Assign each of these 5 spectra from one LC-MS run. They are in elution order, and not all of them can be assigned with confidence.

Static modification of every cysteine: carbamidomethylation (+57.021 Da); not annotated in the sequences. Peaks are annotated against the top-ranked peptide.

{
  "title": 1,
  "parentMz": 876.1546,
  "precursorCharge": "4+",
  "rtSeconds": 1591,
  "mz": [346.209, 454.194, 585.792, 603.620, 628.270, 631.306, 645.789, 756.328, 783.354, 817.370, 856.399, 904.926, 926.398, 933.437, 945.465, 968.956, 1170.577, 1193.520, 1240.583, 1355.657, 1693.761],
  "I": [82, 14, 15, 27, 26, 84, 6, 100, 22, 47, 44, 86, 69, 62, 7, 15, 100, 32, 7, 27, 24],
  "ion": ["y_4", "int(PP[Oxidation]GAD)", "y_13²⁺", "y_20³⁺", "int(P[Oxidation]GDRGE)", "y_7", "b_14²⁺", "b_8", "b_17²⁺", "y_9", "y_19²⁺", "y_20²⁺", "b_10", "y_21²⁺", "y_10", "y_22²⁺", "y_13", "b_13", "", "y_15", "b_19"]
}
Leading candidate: GAP[Oxidation]GDRGEP[Oxidation]GPP[Oxidation]GPAGFAGPP[Oxidation]GADGQPGAKGEP[Oxidation]GDAGAK 35%

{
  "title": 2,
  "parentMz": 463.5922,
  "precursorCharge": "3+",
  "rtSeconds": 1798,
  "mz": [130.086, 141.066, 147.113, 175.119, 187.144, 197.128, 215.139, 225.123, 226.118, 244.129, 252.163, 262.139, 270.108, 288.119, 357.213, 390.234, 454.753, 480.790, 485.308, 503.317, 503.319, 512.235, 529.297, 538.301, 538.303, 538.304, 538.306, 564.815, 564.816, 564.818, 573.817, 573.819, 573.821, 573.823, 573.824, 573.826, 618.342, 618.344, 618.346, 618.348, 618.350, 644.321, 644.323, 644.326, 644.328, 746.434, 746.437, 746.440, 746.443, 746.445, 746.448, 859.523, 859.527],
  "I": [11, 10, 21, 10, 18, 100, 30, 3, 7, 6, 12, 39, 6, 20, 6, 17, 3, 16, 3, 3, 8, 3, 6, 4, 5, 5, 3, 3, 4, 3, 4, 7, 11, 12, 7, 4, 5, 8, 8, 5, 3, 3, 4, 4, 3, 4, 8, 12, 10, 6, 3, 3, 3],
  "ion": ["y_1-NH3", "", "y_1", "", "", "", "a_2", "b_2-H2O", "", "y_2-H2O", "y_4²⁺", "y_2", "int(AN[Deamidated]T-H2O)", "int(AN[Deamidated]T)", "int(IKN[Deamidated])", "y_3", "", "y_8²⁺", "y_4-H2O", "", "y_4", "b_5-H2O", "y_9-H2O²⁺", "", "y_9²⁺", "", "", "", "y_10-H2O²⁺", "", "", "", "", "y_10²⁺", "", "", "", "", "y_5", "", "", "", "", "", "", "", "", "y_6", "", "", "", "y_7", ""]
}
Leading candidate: ELAN[Deamidated]TIKN[Deamidated]IKDK 99%

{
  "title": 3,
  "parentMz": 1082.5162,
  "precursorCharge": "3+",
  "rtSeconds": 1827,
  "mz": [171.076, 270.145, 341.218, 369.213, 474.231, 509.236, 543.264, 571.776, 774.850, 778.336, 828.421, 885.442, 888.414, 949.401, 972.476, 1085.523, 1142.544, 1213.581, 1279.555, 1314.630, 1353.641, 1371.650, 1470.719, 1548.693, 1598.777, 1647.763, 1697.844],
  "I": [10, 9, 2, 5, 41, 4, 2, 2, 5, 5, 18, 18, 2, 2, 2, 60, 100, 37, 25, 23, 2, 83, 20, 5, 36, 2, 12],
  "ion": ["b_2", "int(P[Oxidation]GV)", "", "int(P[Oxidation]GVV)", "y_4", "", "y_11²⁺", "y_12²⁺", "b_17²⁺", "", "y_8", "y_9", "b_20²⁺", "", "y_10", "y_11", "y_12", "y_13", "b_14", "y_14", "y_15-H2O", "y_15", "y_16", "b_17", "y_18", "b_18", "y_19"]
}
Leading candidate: GP[Oxidation]SGPP[Oxidation]GPDGNKGEP[Oxidation]GVVGAVGTAGP[Oxidation]SGPSGLP[Oxidation]GER 20% / GPSGPP[Oxidation]GP[Oxidation]DGNKGEP[Oxidation]GVVGAVGTAGP[Oxidation]SGPSGLP[Oxidation]GER 5%
Same sequence; the site is what is uncertain.

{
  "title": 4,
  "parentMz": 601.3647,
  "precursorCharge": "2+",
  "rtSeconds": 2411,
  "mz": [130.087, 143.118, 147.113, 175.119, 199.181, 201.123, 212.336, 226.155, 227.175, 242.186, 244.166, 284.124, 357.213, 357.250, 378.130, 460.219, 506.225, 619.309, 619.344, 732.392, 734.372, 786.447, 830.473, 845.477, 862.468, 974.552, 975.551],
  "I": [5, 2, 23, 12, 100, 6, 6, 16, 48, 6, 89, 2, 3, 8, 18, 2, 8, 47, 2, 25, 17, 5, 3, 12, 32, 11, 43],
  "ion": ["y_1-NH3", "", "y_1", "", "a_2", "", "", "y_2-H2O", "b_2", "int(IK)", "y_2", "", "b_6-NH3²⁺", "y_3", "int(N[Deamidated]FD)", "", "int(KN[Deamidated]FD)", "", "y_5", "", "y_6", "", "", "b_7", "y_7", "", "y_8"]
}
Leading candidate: IIIKN[Deamidated]FDIPK 99%

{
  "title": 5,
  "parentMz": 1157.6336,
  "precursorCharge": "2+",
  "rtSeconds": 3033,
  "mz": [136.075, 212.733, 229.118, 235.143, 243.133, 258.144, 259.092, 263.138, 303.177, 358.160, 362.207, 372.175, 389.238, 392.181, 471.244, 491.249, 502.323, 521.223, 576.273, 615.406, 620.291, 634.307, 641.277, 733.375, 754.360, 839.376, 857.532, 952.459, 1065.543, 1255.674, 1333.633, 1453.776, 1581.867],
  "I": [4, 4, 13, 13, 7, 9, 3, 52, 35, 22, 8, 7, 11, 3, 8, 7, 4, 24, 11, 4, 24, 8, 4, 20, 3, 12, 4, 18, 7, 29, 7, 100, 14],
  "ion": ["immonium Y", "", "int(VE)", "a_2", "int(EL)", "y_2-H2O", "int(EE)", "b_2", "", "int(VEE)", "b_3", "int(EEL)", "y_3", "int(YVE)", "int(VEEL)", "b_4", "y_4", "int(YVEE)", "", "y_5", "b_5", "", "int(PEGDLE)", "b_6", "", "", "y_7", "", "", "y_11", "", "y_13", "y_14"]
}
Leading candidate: VYVEELKPTPEGDLEILLQ[Deamidated]K 90%

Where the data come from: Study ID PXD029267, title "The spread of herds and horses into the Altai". Material from Homo sapiens was analysed. Recorded for this sample: material: dental calculus (ancient). Protein cleavage by trypsin. Data acquired on Q Exactive HF.